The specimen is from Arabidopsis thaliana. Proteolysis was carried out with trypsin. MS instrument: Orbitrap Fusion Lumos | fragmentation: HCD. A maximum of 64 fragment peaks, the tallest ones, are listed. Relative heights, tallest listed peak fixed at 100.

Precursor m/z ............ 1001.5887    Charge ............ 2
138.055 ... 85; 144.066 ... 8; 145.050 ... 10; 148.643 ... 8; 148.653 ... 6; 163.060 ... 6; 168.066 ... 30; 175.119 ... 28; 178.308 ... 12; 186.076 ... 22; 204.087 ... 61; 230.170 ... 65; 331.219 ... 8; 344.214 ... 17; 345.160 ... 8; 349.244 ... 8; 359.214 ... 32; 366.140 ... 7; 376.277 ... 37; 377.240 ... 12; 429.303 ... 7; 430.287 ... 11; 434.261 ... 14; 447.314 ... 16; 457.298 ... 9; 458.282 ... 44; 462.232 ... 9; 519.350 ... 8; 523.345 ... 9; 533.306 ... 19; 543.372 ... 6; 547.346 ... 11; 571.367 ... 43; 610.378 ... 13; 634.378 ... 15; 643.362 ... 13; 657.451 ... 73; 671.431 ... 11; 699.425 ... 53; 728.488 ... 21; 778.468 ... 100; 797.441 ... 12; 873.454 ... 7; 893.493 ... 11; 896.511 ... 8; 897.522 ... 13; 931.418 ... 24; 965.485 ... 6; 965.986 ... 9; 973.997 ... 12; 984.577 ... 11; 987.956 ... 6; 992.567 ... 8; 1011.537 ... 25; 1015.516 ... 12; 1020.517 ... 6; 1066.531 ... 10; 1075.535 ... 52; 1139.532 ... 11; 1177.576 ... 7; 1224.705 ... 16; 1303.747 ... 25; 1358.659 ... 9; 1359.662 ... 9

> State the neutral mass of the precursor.
From (m/z − 1.00728) × 2 we get 2001.163 Da.

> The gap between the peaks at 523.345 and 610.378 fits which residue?
The residue matching the gap of 87.033 is serine (S), residue mass 87.032.

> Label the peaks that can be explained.
cleaved tag at 230.170, a1 at 331.219, b1 at 359.214, y1 at 376.277, a2 at 430.287, b2 at 458.282, y2 at 523.345, a3 at 543.372, b3 at 571.367, y3 at 610.378, a4 at 671.431, b4 at 699.425, y5 at 778.468, y6 at 893.493, b6 at 897.522, y7 at 992.567, b9 at 1224.705, y10 at 1303.747

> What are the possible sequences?
  (+229.16)-EVIQPTIVDPASFK(+229.16) | 0.99
Likely interfering peptide: (+229.16)-NIADTEFLGYDSLSAR/2 at m/z 1001.01, with y1 at 175.119, b2 at 457.298, y5 at 533.306, b4 at 643.362, b6 at 873.454, b7 at 1020.517, y12 at 1358.659